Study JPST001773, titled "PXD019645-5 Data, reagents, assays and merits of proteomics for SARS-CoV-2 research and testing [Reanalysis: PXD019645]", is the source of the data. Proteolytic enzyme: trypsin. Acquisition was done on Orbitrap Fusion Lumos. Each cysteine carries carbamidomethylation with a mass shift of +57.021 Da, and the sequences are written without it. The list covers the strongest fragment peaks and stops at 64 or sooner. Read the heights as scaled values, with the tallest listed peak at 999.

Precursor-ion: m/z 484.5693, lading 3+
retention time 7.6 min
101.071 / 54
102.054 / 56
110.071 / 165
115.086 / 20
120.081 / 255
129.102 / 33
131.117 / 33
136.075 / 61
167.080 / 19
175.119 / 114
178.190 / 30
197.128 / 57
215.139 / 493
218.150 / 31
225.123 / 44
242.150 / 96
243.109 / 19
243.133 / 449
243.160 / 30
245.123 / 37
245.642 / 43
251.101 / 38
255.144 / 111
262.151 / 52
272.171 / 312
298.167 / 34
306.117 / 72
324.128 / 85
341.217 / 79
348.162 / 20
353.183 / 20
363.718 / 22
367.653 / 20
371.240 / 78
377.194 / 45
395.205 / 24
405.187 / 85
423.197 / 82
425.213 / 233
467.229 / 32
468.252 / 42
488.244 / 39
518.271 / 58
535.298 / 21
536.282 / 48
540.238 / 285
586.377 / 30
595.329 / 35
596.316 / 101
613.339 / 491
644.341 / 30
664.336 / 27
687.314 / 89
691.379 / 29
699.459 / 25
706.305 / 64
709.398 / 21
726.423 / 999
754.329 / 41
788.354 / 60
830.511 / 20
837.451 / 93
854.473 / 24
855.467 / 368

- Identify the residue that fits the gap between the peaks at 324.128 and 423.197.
  The residue mass of valine (V) is 99.068, which matches the gap of 99.069.

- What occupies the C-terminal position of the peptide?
  Arginine [R].

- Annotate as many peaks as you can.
  175.119: y1 +R
262.151: y2 +S
425.213: y3 +Y
540.238: y4 +D
687.314: y5 +F
788.354: y6 +T
324.128: b3 +EGH
423.197: b4 +V
536.282: b5 +L
664.336: b6 +Q
245.123: y2-NH3
306.117: b3-H2O
405.187: b4-H2O
518.271: b5-H2O
102.054: a1
395.205: a4
341.217: int. VLQ
101.071: imm(Q)
110.071: imm(H)
120.081: imm(F)
136.075: imm(Y)

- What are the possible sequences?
  EGHVLQTFDYSR, 99%

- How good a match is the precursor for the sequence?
  Calculated m/z 484.5686 implies an error of +1.4 ppm.